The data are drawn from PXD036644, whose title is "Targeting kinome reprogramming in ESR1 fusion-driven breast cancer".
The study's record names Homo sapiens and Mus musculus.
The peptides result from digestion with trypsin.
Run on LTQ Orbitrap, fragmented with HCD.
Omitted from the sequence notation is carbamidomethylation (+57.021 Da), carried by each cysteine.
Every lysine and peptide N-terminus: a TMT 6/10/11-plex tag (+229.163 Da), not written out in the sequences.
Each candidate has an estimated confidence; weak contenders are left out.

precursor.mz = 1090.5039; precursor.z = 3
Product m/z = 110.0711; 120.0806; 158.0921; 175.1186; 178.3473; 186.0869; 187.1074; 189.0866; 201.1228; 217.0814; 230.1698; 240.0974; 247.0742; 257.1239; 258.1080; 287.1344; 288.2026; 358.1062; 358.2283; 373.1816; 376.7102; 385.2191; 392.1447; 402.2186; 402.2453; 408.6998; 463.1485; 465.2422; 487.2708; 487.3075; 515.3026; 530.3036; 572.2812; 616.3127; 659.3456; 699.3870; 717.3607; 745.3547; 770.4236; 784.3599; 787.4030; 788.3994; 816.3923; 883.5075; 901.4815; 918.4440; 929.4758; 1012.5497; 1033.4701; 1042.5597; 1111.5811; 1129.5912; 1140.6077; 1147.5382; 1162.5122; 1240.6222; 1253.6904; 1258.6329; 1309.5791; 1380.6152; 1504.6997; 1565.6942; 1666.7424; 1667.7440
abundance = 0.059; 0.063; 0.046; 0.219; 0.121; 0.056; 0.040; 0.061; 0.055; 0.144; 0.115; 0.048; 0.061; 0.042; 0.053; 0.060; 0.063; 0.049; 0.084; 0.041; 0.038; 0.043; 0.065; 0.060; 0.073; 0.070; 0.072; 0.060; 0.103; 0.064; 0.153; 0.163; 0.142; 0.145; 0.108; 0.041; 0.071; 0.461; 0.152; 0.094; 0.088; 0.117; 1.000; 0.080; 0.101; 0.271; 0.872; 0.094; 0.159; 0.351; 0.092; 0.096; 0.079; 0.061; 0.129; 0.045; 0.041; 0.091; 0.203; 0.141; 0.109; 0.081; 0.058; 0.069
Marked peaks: y1 +R at 175.1186 | y2 +I at 288.2026 | y3 +N at 402.2453 | y4 +Q at 530.3036 | y5 +E at 659.3456 | y6 +Q at 787.4030 | y7 +M at 918.4440 | y8 +D at 1033.4701 | y9 +E at 1162.5122 | y10 +F at 1309.5791 | y11 +A at 1380.6152 | y13 +GQ at 1565.6942 | y14 +T at 1666.7424 | b1 +Q at 358.2283 | b2 +E at 487.2708 | b3 +E at 616.3127 | b4 +E at 745.3547 | b5 +A at 816.3923 | b6 +L at 929.4758 | b7 +L at 1042.5597 | b8 +S at 1129.5912 | b9 +E at 1258.6329 | b11 +MD at 1504.6997 | y1-NH3 at 158.0921 | y3-NH3 at 385.2191 | b8-H2O at 1111.5811 | b9-H2O at 1240.6222 | a4 at 717.3607 | a5 at 788.3994 | a6 at 901.4815 | internal GQ at 186.0869 | internal SE-CO at 189.0866 | internal LS at 201.1228 | internal SE at 217.0814 | internal QE-H2O at 240.0974 | internal MD at 247.0742 | internal GQA at 257.1239 | internal QE at 258.1080 | internal TGQ at 287.1344 | internal FED at 392.1447 | internal SEMD at 463.1485 | imm(F) at 120.0806 | tag ion at 230.1698 | y14 13C at 1667.7440
Candidate: QEEEALLSEMDVTGQAFEDMQEQNIR
Assignment confidence: secure
Mods: only the fixed ones
Calculated mass: 3268.5067 Da
Error: -5.1 ppm
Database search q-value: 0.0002
Observed mass: 3268.490 Da
Order not shown by the fragments: M10-D11, G14-Q15